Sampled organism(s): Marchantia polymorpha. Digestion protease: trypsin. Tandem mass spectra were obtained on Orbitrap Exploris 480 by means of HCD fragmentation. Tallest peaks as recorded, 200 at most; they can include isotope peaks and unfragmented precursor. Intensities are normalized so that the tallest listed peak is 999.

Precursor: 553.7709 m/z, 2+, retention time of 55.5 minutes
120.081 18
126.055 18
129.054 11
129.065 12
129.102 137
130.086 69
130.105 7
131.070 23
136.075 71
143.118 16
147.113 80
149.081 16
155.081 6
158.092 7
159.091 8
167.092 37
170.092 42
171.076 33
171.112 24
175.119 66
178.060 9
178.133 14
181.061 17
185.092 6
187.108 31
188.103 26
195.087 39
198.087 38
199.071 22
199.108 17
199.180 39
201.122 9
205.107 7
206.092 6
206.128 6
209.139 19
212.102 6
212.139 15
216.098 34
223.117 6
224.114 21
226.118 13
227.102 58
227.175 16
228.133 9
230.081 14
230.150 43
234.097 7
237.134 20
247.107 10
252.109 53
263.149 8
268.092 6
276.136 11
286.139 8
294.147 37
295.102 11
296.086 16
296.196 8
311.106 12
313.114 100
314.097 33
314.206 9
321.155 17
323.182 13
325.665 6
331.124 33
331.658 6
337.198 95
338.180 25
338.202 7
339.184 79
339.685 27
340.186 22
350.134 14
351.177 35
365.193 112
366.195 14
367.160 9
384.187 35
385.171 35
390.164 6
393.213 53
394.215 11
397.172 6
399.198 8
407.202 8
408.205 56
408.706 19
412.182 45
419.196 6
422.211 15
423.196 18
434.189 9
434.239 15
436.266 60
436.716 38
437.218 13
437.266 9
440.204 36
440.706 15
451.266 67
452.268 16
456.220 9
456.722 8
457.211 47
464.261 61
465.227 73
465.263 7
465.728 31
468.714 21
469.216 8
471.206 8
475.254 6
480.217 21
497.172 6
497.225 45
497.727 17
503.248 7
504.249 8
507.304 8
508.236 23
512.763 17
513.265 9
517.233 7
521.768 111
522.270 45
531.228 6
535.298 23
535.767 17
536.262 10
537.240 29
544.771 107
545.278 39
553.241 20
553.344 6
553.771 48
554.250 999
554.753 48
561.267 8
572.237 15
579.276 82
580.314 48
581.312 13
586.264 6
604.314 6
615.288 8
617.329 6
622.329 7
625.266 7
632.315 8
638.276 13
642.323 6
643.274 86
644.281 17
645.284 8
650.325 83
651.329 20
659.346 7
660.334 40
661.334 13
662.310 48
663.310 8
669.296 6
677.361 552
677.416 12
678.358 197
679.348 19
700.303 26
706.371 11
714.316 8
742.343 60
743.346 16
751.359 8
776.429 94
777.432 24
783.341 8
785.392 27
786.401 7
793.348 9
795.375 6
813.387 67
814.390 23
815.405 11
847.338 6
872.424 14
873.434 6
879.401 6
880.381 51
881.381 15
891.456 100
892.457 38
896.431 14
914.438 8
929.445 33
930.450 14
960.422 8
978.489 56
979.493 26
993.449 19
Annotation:
129.102 y1-H2O
365.193 b4
521.768 p-CH4SO++
337.198 a4
643.274 y5
650.325 b7
579.276 y5-CH4SO
147.113 y1
465.227 y9-CH4SO++
136.075 immonium Y
130.086 y1-NH3
813.387 b8
464.261 b5
436.266 a5
742.343 y6
408.205 y7-CH4SO++
252.109 int(GGH)
393.213 y3-CH4SO
553.771 p++
457.211 y3
522.270 p-CH4SO++ isotope
497.225 y9++
230.150 y2-CH4SO
436.716 y8-CH4SO++
294.147 y2
440.204 y7++
351.177 int(GGHV)
929.445 y9-CH4SO
465.728 y9-CH4SO++ isotope
785.392 a8
171.112 b2
814.390 b8 isotope
535.298 b6
508.236 y4-CH4SO
468.714 y8++
651.329 b7 isotope
993.449 y9
408.706 y7-CH4SO++ isotope
423.196 int(HVAD)
497.727 y9++ isotope
644.281 y5 isotope
143.118 a2
743.346 y6 isotope
440.706 y7++ isotope
572.237 y4
930.450 y9-CH4SO isotope
350.134 int(ADY)
872.424 y8-CH4SO
366.195 b4 isotope
437.218 y8-CH4SO++ isotope
276.136 y2-H2O
815.405 y7-CH4SO
394.215 y3-CH4SO isotope
437.266 a5 isotope
228.133 b3
407.202 b8++
286.139 int(VAD)
469.216 y8++ isotope
507.304 a6
632.315 b7-H2O
645.284 y5 2nd isotope
960.422 b9
625.266 y5-H2O
130.105 y1-H2O isotope
338.202 a4 isotope
465.263 b5 isotope
786.401 a8 isotope
622.329 a7
795.375 b8-H2O
325.665 b7++
873.434 y8-CH4SO isotope
879.401 y7
497.172 int(ADYM[+15.9949])
Suggested sequence: LGGHVADYM[+15.9949]K (confidence 90%)
Precursor mass error: +4.2 ppm
Explained intensity: 35%
Cleavages seen: 9 of 9
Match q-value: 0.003
Precursor neutral mass: 1105.527 Da
Another precursor seems to contribute: QSDVPEIYR (2+), giving y1 175.119, b2 216.098, b3 331.124, y2 338.180, y3 451.266, y5 677.361, y6 776.429, y7 891.456, y8 978.489